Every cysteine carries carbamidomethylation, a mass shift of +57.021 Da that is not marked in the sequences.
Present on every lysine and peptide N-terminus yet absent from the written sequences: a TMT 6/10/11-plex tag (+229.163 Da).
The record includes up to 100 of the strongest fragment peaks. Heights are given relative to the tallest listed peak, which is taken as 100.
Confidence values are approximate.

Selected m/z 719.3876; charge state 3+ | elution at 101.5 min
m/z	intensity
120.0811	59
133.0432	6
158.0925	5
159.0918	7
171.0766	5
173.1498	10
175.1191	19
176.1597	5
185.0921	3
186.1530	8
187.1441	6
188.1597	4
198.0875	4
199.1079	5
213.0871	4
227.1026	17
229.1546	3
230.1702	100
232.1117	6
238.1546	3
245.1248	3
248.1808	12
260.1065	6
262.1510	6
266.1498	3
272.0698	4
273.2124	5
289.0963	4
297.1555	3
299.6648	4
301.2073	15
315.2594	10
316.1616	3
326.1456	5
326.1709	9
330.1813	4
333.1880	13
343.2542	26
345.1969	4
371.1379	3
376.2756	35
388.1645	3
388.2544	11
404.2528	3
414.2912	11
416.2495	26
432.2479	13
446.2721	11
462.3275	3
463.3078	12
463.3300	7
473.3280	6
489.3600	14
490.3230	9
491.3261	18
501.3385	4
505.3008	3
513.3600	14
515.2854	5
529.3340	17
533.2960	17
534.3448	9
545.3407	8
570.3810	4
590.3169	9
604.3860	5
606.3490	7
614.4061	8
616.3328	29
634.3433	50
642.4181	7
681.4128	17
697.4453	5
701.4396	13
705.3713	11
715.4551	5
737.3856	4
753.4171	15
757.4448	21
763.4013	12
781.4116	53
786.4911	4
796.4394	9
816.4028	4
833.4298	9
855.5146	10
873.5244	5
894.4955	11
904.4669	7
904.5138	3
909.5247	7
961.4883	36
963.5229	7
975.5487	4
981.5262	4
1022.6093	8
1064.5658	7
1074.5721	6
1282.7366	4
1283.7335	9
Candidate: AMTTFLSTLGAQCVIASR (high, 99%)
Modified residues: only the fixed ones; Elemental formula: C90[13C]4H159N24[15N]O28S2; Monoisotopic mass: 2155.1332 Da; Error: +3.6 ppm; Intensity explained: 51%; Protein: 2,4-dienoyl-CoA reductase [(3E)-enoyl-CoA-producing], mitochondrial (Decr1, Q9CQ62); Measured neutral mass: 2155.141 Da; Stretches of unproven order: none
Ions assigned: {"Imm-F": 120.0811, "Imm-C(cam)": 133.0432, "y1-NH3": 158.0925, "y1": 175.1191, "whole tag": 230.1702, "y2-NH3": 245.1248, "y2": 262.1510, "a1": 273.2124, "b1": 301.2073, "y3-NH3": 316.1616, "y3": 333.1880, "int. QCV": 388.1645, "a2": 404.2528, "b2": 432.2479, "y4": 446.2721, "a3": 505.3008, "b3-H2O": 515.2854, "b3": 533.2960, "y5": 545.3407, "a4": 606.3490, "b4-H2O": 616.3328, "b4": 634.3433, "y6": 705.3713, "a5": 753.4171, "b5-H2O": 763.4013, "b5": 781.4116, "y7-NH3": 816.4028, "y7": 833.4298, "b6": 894.4955, "y8": 904.4669, "y9": 961.4883, "b7-H2O": 963.5229, "b7": 981.5262, "b8-H2O": 1064.5658, "y10": 1074.5721}
Probable co-eluting peptide: WLLDFASK (2+, m/z 719.43): y1 376.2756, y2 463.3078, b2 529.3340, y3 534.3448, b3 642.4181, y4 681.4128, b4 757.4448, y5 796.4394, b5 904.5138, y6 909.5247, b6 975.5487, y7 1022.6093

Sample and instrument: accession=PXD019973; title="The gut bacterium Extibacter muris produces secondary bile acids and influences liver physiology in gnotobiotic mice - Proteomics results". The sample material stems from Mus musculus. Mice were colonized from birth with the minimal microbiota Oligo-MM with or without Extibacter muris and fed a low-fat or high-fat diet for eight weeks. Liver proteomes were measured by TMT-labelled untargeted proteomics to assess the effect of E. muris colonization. Proteins were subjected to digestion with trypsin. Measurements were performed with Q Exactive HF as the instrument.